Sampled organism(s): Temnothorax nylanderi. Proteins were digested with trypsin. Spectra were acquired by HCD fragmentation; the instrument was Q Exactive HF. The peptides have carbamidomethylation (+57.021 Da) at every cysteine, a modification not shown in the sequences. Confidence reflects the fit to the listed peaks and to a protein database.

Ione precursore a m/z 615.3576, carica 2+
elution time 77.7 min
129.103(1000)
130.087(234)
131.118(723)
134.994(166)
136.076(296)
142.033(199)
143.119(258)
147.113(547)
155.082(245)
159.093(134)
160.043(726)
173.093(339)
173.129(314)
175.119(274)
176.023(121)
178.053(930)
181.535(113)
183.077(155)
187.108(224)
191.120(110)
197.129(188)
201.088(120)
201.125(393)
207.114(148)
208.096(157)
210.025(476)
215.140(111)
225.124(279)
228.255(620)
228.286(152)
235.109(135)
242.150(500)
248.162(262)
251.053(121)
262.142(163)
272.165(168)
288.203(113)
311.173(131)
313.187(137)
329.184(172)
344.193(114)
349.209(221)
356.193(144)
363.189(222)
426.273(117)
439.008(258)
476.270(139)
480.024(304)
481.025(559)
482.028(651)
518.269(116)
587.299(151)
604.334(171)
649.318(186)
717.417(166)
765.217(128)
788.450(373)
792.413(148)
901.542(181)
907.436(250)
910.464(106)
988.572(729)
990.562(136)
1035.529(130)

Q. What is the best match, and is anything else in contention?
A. LQSLALQLTDK 99%

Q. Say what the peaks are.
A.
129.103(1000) y(1)-18
130.087(234) y(1)-17
131.118(723) unassigned
134.994(166) unassigned
136.076(296) unassigned
142.033(199) unassigned
143.119(258) unassigned
147.113(547) y(1)
155.082(245) unassigned
159.093(134) unassigned
160.043(726) unassigned
173.093(339) unassigned
173.129(314) unassigned
175.119(274) unassigned
176.023(121) unassigned
178.053(930) unassigned
181.535(113) unassigned
183.077(155) unassigned
187.108(224) unassigned
191.120(110) unassigned
197.129(188) unassigned
201.088(120) unassigned
201.125(393) unassigned
207.114(148) unassigned
208.096(157) unassigned
210.025(476) unassigned
215.140(111) unassigned
225.124(279) b(2)-17
228.255(620) unassigned
228.286(152) unassigned
235.109(135) unassigned
242.150(500) b(2)
248.162(262) unassigned
251.053(121) unassigned
262.142(163) y(2)
272.165(168) unassigned
288.203(113) unassigned
311.173(131) b(3)-18
313.187(137) internal-ALQ
329.184(172) b(3)
344.193(114) unassigned
349.209(221) unassigned
356.193(144) unassigned
363.189(222) y(3)
426.273(117) internal-LALQ
439.008(258) unassigned
476.270(139) y(4)
480.024(304) unassigned
481.025(559) unassigned
482.028(651) unassigned
518.269(116) unassigned
587.299(151) y(5)-17
604.334(171) y(5)
649.318(186) unassigned
717.417(166) y(6)
765.217(128) unassigned
788.450(373) y(7)
792.413(148) unassigned
901.542(181) y(8)
907.436(250) unassigned
910.464(106) unassigned
988.572(729) y(9)
990.562(136) unassigned
1035.529(130) unassigned

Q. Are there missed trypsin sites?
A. Missed sites: 0.

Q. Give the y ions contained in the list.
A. y1, y2, y3, y4, y5, y6, y7, y8 and y9.